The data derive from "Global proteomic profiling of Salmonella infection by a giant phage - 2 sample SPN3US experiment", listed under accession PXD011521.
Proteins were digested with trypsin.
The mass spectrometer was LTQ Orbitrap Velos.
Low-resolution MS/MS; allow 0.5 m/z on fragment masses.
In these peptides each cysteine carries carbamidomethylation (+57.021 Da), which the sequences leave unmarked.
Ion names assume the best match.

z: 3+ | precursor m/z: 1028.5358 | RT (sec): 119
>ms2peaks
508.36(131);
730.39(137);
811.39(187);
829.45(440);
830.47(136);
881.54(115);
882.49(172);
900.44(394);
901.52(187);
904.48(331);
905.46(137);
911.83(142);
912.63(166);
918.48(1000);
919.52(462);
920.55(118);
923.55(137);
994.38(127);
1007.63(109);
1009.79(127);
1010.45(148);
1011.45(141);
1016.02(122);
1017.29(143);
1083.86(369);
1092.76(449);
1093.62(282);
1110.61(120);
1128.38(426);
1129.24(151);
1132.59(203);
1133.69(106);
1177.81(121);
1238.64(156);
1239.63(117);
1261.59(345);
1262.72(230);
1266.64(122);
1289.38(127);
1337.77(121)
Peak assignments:
| m/z | ion |
|---|---|
| 508.36 | y4 |
| 730.39 | b7 |
| 811.39 | b8-18 |
| 829.45 | b8 |
| 830.47 | b8 iso1 |
| 882.49 | b9-18 |
| 900.44 | b9 |
| 901.52 | b9 iso1 |
| 918.48 | y8 |
| 919.52 | y8 iso1 |
| 1083.86 | b21^2 |
| 1092.76 | y20^2 |
| 1110.61 | b11 |
| 1128.38 | y21^2 |
| 1132.59 | y10 |
| 1133.69 | y10 iso1 |
| 1177.81 | y22^2 |
| 1261.59 | y11 |
| 1262.72 | y11 iso1 |
ID: DTGTIEIVAPLSGEIVNIEDVPDVVFAE[Methyl]K - long shot